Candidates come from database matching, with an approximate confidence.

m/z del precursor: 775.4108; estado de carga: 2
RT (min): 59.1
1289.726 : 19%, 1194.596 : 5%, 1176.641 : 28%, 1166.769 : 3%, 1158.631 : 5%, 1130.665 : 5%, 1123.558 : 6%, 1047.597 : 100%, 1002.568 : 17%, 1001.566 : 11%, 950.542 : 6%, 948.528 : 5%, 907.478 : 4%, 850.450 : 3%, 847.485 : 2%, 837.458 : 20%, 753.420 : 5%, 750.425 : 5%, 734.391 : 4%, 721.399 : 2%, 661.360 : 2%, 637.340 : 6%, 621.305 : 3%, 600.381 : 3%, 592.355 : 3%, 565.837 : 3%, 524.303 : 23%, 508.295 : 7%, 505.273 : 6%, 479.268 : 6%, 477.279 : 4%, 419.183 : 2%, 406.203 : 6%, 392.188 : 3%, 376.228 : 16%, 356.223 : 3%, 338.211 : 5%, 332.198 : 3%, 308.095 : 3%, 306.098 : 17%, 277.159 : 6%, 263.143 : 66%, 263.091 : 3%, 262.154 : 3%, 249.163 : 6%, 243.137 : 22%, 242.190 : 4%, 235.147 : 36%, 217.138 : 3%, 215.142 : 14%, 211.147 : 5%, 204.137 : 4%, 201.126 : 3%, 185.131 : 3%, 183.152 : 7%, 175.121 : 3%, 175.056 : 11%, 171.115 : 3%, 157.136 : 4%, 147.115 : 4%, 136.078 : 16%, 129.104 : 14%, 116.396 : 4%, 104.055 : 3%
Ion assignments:
- 147.115: y1
- 204.137: y2
- 332.198: y3
- 479.268: y4
- 592.355: y5
- 721.399: y6
- 907.478: y7
- 1123.558: y9
- 1194.596: y10
- 243.137: b2
- 356.223: b3
- 129.104: y1-H2O
- 338.211: b3-H2O
- 215.142: a2
Proposed sequence: ELLASEWEIFQGK
Confidence in the match: highly likely
Runners-up: nothing close
Molecular formula: C72H108N16O22 | Theoretical neutral mass: 1548.7824 Da | Precursor mass error: +15.9 ppm | Matched intensity: 15% | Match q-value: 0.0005 | Protein: PadR family transcriptional regulator (BTBSAS_30052, A0A1D2K9E2) | Organism: Brochothrix thermosphacta | Measured neutral mass: 1548.807 Da

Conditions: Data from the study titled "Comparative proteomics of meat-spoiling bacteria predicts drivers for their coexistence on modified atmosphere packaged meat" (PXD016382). Proteins were digested with trypsin. MS2 spectra: HCD, acquired on Q Exactive HF-X.